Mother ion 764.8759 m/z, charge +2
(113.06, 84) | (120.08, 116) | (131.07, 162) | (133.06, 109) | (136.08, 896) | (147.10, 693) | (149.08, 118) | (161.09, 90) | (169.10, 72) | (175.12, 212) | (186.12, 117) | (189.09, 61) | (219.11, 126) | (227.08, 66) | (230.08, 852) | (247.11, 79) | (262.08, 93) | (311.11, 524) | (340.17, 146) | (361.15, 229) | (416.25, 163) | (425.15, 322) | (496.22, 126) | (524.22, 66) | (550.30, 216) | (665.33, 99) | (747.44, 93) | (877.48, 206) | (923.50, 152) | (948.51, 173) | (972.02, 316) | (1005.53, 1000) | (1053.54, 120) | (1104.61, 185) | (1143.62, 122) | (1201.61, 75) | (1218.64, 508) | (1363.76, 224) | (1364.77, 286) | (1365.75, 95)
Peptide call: YM(ox)NVGAIVDVFER
Confidence in the match: near certain, 99%
Modified residues: oxidation on M2; Calculated monoisotopic mass: 1527.7392 Da; Intensity explained: 55%; Bond coverage: 8 of 12; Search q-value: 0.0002; Residues whose order the peaks leave open: Y1-M2, I7-V8, V10-E12
Identified fragments: y1 (175.12), y4 (550.30), y5 (665.33), y7 (877.48), y8 (948.51), y9 (1005.53), y10 (1104.61), y11 (1218.64), b2 (311.11), b3 (425.15), b4 (524.22), y11-NH3 (1201.61), b2-CH4SO (247.11), b3-CH4SO (361.15), a4 (496.22), internal M(ox)N (262.08), imm F (120.08), imm Y (136.08)

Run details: Protein digestion was performed with trypsin. These are HCD spectra acquired on Q Exactive HF.